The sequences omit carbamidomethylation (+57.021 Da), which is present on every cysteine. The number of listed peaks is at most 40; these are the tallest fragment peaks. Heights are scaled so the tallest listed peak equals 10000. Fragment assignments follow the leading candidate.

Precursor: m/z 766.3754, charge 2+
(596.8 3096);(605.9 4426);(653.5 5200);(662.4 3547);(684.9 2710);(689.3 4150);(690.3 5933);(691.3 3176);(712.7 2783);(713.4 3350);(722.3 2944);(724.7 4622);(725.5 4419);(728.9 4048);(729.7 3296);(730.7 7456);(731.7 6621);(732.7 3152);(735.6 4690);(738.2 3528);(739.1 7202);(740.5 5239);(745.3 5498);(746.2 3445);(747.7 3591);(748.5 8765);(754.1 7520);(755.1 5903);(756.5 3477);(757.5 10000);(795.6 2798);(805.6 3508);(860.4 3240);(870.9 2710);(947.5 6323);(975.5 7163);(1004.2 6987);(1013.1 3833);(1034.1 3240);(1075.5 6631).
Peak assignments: 713.4 = y6 | 860.4 = y7 +F | 947.5 = y8 +S | 1075.5 = y9 +Q | 757.5 = precursor-H2O 2+
Ranked matches:
#1 LEDVQSFFAQYGK (confidence 90%)
Chemical formula: C71H102N16O22
Calculated mass: 1530.7355 Da
Precursor mass error: +0.5 ppm
Explained intensity: 16%
Backbone bonds with an ion: 4 of 12
Observed mass: 1530.736 Da
Order not fixed by the main ion series: L1-V4, F8-K13

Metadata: Cleavage enzyme: trypsin. Fragmentation type: CID. Low-resolution MS/MS; allow 0.5 m/z on fragment masses.